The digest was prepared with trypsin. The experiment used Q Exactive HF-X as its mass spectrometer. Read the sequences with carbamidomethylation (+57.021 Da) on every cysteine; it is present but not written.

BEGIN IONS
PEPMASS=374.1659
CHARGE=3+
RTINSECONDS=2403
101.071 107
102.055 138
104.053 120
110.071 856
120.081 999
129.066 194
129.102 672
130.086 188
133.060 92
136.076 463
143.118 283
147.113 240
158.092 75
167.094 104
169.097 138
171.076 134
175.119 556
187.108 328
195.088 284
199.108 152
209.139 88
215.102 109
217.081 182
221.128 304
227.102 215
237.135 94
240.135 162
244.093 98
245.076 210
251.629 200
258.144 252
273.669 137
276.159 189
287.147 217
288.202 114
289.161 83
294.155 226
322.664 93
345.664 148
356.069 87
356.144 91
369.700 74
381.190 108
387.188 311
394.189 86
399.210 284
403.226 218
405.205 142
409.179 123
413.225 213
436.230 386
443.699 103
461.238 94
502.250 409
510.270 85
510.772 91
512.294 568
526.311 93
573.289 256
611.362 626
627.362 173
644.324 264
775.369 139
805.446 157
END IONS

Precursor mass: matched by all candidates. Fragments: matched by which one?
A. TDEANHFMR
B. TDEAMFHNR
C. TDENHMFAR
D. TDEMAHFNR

D, which is TDEMAHFNR. b and y ion matches: 3 for A, 6 for B, 3 for C and 9 for D.

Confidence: very strong
Assignments:
* 175.119 = y1
* 289.161 = y2
* 436.230 = y3
* 573.289 = y4
* 287.147 = y4(2+)
* 644.324 = y5
* 322.664 = y5(2+)
* 775.369 = y6
* 217.081 = b2
* 158.092 = y1-17
* 443.699 = y7-18(2+)
* 102.055 = Imm-E
* 104.053 = Imm-M
* 110.071 = Imm-H
* 120.081 = Imm-F